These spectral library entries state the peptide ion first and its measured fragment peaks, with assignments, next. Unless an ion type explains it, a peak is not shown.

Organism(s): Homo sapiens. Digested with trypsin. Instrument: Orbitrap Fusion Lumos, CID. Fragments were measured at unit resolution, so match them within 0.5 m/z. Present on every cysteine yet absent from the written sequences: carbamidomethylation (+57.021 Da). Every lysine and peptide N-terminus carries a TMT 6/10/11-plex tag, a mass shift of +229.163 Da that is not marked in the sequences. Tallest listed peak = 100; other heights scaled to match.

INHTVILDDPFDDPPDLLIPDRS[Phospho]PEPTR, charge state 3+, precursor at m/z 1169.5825
599.2	6	y5
600.2	3	y5 M+1
737.4	4	y12++
834.2	9	y14-H2O++
843.2	100	y14++ or y15-H3PO4++
892.3	65	y15++
907.5	4	b6
922.3	5	y7
923.3	2	y7 M+1
949.6	3	y16++
1036.3	6	y9-H3PO4
1074.1	2	b17++
1080.4	27	y18++
1250.6	21	b9
1251.7	12	b9 M+1
1609.7	8	b12
1610.8	4	b12 M+1
1706.7	3	b13-H2O
1707.7	4	b13-NH3
1708.7	2	b13-NH3 M+1
1724.9	43	b13
1725.8	36	b13 M+1
Assignment confidence: good